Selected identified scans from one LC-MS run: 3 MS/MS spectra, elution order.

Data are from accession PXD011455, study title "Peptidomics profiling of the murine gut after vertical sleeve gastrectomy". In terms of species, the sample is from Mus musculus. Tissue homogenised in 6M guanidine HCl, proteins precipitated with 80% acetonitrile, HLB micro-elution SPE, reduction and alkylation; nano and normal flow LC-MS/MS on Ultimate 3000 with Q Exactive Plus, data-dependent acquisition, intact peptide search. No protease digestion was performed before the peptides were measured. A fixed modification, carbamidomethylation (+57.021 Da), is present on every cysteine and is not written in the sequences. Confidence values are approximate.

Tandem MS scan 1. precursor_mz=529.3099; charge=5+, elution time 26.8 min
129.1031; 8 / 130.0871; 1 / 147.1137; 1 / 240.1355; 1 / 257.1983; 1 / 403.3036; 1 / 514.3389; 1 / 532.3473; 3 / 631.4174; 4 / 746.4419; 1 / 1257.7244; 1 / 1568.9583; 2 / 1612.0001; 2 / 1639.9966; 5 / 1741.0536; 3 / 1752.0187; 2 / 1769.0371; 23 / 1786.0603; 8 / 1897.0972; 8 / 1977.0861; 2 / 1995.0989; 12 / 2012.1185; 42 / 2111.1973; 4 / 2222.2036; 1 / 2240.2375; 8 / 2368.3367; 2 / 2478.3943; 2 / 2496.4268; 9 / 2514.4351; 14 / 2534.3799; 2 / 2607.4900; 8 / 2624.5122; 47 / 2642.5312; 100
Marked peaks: 147.1137 -> y(1) +K; 403.3036 -> y(3) +KK; 532.3473 -> y(4) +E; 631.4174 -> y(5) +V; 746.4419 -> y(6) +D; 1568.9583 -> b(14); 1639.9966 -> b(15) +A; 1769.0371 -> b(16) +E; 1897.0972 -> b(17) +Q; 2012.1185 -> b(18) +D; 2111.1973 -> b(19) +V; 2240.2375 -> b(20) +E; 2368.3367 -> b(21) +K; 2496.4268 -> b(22) +K; 129.1031 -> y(1)-18; 130.0871 -> y(1)-17; 257.1983 -> y(2)-18; 514.3389 -> y(4)-18; 1752.0187 -> b(16)-17; 1995.0989 -> b(18)-17; 1612.0001 -> a(15); 1741.0536 -> a(16); 2642.5312 -> parent
Proposed peptides: {"ARLFGIRAKRAKEAAEQDVEKKK": "90%"}
Modified residues: none
Matched intensity: 74%
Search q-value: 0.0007
From protein: Large ribosomal subunit protein eL13 (Rpl13, P47963)

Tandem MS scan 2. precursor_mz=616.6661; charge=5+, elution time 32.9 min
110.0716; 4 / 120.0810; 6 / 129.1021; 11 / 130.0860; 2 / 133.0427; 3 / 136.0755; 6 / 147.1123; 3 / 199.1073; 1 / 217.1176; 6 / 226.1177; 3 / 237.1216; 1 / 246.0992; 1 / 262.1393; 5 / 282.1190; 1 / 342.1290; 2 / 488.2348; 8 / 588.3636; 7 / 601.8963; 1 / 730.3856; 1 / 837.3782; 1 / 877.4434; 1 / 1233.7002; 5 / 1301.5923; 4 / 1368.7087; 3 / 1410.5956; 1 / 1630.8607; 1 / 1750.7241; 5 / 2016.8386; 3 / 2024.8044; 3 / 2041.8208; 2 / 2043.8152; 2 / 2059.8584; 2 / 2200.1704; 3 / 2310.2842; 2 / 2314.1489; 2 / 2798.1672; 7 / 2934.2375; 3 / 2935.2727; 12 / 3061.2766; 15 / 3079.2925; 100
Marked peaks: 147.1123 -> y(1) +K; 262.1393 -> y(2) +D; 488.2348 -> y(4) +PE; 730.3856 -> y(6) +NK; 877.4434 -> y(7) +F; 1301.5923 -> y(10) +TYC; 2798.1672 -> y(21); 2935.2727 -> y(22) +H; 282.1190 -> b(3) +GSH; 837.3782 -> b(7); 129.1021 -> y(1)-18; 130.0860 -> y(1)-17; 2024.8044 -> b(16)-18; 3079.2925 -> parent; 342.1290 -> int(PED); 110.0716 -> imm. H; 120.0810 -> imm. F; 133.0427 -> imm. C(cam); 136.0755 -> imm. Y
Proposed peptides: {"GSHFDRHYCGKCCLTYCFNKPEDK": "90%"}
Modified residues: only the fixed ones
Matched intensity: 73%
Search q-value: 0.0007
From protein: Ubiquitin-ribosomal protein eS31 fusion protein (Rps27a, P62983)

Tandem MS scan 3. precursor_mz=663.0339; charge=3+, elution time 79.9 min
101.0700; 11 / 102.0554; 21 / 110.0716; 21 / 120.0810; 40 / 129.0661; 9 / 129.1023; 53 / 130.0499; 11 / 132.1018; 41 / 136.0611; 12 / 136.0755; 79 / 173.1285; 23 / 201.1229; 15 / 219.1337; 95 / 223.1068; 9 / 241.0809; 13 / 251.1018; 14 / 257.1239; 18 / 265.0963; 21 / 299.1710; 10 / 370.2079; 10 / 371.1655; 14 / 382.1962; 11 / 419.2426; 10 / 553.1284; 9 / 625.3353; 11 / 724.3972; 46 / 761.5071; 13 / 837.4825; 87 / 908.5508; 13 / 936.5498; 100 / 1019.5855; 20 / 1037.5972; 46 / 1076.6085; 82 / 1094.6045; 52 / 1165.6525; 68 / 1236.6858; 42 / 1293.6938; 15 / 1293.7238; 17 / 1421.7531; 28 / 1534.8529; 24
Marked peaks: 132.1018 -> y(1) +L; 219.1337 -> y(2) +S; 382.1962 -> y(3) +Y; 130.0499 -> b(1) +(+42.01)-S; 625.3353 -> b(5); 724.3972 -> b(6) +V; 837.4825 -> b(7) +L; 419.2426 -> b(7)^2; 936.5498 -> b(8) +V; 1037.5972 -> b(9) +T; 1094.6045 -> b(10) +G; 1165.6525 -> b(11) +A; 1236.6858 -> b(12) +A; 1293.7238 -> b(13) +G; 1421.7531 -> b(14) +Q; 1534.8529 -> b(15) +I; 201.1229 -> y(2)-18; 241.0809 -> b(2)-18; 1019.5855 -> b(9)-18; 1076.6085 -> b(10)-18; 102.0554 -> a(1); 908.5508 -> a(8); 129.0661 -> int(GA); 223.1068 -> int(YS-28); 251.1018 -> int(YS); 257.1239 -> int(AGQ); 299.1710 -> int(GQI); 370.2079 -> int(AGQI); 101.0700 -> imm. Q; 136.0755 -> imm. Y
Proposed peptides: {"(+42.01)-SEPIRVLVTGAAGQIAYSL": "99%"}
Modified residues: acetylation on the N-terminus
Matched intensity: 82%
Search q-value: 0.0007
From protein: Malate dehydrogenase, cytoplasmic (Mdh1, P14152)